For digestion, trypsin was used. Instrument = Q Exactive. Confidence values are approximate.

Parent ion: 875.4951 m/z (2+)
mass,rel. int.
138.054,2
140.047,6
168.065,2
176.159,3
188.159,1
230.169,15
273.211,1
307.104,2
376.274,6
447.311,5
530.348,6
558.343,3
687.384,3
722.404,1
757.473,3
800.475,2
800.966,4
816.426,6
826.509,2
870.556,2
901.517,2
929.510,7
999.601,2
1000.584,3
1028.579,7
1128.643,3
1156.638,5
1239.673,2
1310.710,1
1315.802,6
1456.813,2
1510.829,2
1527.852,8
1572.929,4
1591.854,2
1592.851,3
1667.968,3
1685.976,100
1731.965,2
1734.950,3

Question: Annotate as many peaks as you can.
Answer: 376.274 y1 +K[+229.1629] | 447.311 y2 +A | 722.404 y4 +QM[+15.9949] | 558.343 b3 +[+42.0106]-ASK[+229.1629] | 687.384 b4 +E | 816.426 b5 +E | 929.510 b6 +L | 1028.579 b7 +V | 1156.638 b8 +Q | 757.473 y5-CH4SO | 870.556 y6-CH4SO | 999.601 y7-CH4SO | 1572.929 y10-CH4SO | 1239.673 b9-CH4SO | 1310.710 b10-CH4SO | 530.348 a3 | 901.517 a6 | 1000.584 a7 | 1128.643 a8 | 230.169 intact tag

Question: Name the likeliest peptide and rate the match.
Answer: {"[+42.0106]-ASK[+229.1629]EELVQM[+15.9949]AK[+229.1629]": "99%"}